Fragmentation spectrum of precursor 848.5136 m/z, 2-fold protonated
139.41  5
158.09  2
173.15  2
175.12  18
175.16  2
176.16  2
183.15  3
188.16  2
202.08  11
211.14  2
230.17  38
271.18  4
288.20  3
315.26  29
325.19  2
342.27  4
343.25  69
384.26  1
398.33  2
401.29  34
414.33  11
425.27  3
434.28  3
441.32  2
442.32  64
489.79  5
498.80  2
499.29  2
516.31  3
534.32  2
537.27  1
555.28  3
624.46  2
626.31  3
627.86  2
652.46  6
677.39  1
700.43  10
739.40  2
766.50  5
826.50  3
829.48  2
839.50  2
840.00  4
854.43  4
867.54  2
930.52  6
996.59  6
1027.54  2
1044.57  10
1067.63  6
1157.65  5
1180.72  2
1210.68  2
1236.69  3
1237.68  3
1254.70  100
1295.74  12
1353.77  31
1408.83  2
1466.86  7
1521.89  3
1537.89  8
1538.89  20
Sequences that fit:
- [TMT6plex]-IVPINTEAIDILR [50%]
- [TMT6plex]-IVPINTEALDILR [50%]
Leucine and isoleucine cannot be told apart here.
Peak annotations under the best match: 175.12: y1+ +R, 288.20: y2+ +L, 401.29: y3+ +I, 516.31: y4+ +D, 700.43: y6+ +AI, 829.48: y7+ +E, 930.52: y8+ +T, 1044.57: y9+ +N, 1157.65: y10+ +I, 1254.70: y11+ +P, 627.86: y11++, 1353.77: y12+ +V, 677.39: y12++, 343.25: b1+ +[TMT6plex]-I, 442.32: b2+ +V, 652.46: b4+ +PI, 766.50: b5+ +N, 867.54: b6+ +T, 996.59: b7+ +E, 1067.63: b8+ +A, 1180.72: b9+ +I, 1295.74: b10+ +D, 1408.83: b11+ +I, 158.09: y1-NH3+, 271.18: y2-NH3+, 384.26: y3-NH3+, 499.29: y4-NH3+, 1027.54: y9-NH3+, 1236.69: y11-H2O+, 1237.68: y11-NH3+, 315.26: a1+, 414.33: a2+, 624.46: a4+, 839.50: prec-H2O++, 840.00: prec-NH3++, 183.15: internal-PI-CO, 211.14: internal-PI, 325.19: internal-PIN, 555.28: internal-PINTE, 626.31: internal-PINTEA, 230.17: tag ion

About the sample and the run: In terms of species, the sample is from Chryseobacterium sp. P567. Conditions of this sample: strain: WX1; material: cells; time: 24 h; medium: doxycycline degradation medium. Peptides were produced with trypsin as the protease. Recorded with HCD fragmentation (instrument: Orbitrap Exploris 480).